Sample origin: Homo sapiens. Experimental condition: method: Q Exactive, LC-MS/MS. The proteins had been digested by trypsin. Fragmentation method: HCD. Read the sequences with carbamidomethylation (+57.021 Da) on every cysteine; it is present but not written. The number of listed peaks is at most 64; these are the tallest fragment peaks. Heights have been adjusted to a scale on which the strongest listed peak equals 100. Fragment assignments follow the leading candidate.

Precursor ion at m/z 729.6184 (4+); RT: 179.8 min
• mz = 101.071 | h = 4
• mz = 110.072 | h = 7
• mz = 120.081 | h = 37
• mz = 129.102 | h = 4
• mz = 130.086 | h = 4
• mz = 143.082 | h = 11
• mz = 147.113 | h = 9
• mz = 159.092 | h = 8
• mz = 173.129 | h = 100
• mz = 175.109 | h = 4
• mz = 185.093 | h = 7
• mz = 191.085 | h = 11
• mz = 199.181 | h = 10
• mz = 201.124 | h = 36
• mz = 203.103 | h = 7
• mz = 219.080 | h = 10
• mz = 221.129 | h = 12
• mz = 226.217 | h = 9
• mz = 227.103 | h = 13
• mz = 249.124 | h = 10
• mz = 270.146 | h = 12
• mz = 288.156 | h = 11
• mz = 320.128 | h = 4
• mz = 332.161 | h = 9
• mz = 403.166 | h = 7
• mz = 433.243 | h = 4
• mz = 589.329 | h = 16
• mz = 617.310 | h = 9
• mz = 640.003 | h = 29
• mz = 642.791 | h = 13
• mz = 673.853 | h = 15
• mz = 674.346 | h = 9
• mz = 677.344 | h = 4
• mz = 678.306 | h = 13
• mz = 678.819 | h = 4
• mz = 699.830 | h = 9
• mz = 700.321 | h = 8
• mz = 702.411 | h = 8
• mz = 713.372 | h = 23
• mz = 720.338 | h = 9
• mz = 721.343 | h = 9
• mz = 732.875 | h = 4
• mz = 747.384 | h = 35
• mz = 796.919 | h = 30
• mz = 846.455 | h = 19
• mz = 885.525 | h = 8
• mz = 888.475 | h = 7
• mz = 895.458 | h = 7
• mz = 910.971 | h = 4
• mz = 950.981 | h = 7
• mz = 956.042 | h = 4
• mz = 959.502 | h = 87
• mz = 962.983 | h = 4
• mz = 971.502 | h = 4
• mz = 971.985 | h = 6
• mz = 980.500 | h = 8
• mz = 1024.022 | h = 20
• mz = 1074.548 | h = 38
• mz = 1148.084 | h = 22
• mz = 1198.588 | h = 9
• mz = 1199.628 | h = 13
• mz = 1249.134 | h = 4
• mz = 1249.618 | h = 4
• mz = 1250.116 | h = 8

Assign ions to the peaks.
Imm-Q 101.071
Imm-F 120.081
y1-H2O 129.102
y1-NH3 130.086
y1 147.113
a2 173.129
internal-TT-CO 175.109
internal-TT-H2O 185.093
internal-SM-CO 191.085
b2 201.124
internal-TT 203.103
internal-SM 219.080
internal-TF-CO 221.129
internal-EP 227.103
internal-TF 249.124
b3-H2O 270.146
b3 288.156
internal-SMT 320.128
internal-ISM 332.161
y10^2 617.310
y16^3 640.003
y11^2 673.853
y12^2 747.384
y13^2 796.919
y14^2 846.455
y15^2 910.971
y16-NH3^2 950.981
y16^2 959.502
y17^2 1024.022
y18^2 1074.548
y19^2 1148.084
y21^2 1249.134

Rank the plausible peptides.
SISMTTFTEPEVVFLQSRGNEVCRK
Assignment confidence: near certain, 99%

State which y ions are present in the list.
y1, y10, y11, y12, y13, y14, y15, y16, y17, y18, y19 and y21.

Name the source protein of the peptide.
Arf-GAP domain and FG repeat-containing protein 2 (AGFG2, O95081), residues 85 to 109.

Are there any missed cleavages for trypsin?
2 missed: after R18 and R24.